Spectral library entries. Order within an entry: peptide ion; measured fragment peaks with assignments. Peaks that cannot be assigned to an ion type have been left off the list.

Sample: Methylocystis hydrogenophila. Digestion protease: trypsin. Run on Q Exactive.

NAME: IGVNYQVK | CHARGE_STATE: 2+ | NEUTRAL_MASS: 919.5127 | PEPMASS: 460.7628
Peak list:
72.082 <266> = immonium V; 84.045 <17> = immonium Q-NH3; 84.081 <37> = immonium K-NH3; 86.097 <999> = immonium L/I; 87.056 <12> = immonium N; 101.072 <23> = immonium Q; 129.102 <76> = y1-H2O; 130.086 <42> = y1-NH3; 136.076 <22> = immonium Y; 143.118 <52> = a2
147.113 <60> = y1; 157.097 <12> = int. GV; 171.113 <120> = b2; 214.118 <12> = int. VN; 246.181 <27> = y2; 271.140 <28> = int. GVN; 292.130 <16> = int. YQ; 356.230 <19> = y3-H2O; 357.213 <17> = y3-NH3; 374.240 <27> = y3
406.169 <41> = int. NYQ; 434.207 <14> = int. GVNY; 505.243 <19> = int. VNYQ; 537.305 <55> = y4; 634.322 <17> = y5-NH3; 651.346 <147> = y5; 750.410 <59> = y6; 807.435 <284> = y7
Reliability: 99%